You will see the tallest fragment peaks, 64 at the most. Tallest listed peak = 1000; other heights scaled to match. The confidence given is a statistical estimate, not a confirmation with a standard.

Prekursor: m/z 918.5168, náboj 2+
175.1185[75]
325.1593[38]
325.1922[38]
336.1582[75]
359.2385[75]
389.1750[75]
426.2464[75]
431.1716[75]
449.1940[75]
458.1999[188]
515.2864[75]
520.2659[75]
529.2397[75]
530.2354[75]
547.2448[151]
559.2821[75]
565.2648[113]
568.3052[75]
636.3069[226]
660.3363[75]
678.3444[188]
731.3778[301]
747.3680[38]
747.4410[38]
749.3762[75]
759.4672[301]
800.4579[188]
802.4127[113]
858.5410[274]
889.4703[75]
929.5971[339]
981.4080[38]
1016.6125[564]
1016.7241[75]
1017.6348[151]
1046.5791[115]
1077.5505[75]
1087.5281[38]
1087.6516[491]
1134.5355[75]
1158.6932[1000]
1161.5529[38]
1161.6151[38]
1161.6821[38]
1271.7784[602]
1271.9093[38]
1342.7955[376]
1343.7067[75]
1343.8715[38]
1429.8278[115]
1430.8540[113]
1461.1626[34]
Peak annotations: 175.1185 [y1 +R]; 359.2385 [y3 +LA]; 759.4672 [y7]; 858.5410 [y8 +V]; 1016.6125 [y10 +SA]; 1087.6516 [y11 +A]; 1158.6932 [y12 +A]; 1271.7784 [y13 +I]; 1342.7955 [y14 +A]; 1429.8278 [y15 +S]; 336.1582 [b3 +YAT]; 565.2648 [b6 +ASA]; 678.3444 [b7 +I]; 749.3762 [b8 +A]; 1077.5505 [b12]; 389.1750 [b4-H2O]; 547.2448 [b6-H2O]; 660.3363 [b7-H2O]; 731.3778 [b8-H2O]; 802.4127 [b9-H2O]
Candidate: YATASAIAASAVTSLVLAR (almost certain, 99%)
PTMs: none
Chemical formula: C81H138N22O26
Monoisotopic mass: 1835.0153 Da
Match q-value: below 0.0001

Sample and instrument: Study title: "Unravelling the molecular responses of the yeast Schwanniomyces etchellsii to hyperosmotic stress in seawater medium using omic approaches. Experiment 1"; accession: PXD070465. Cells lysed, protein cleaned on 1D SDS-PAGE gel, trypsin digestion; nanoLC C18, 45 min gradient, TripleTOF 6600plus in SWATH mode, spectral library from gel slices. Experimental condition: organism: Schwanniomyces etchellsii; strain: CECT 11406; material: yeast cells. Peptides were produced with trypsin as the protease. Instrument used: TripleTOF 6600+.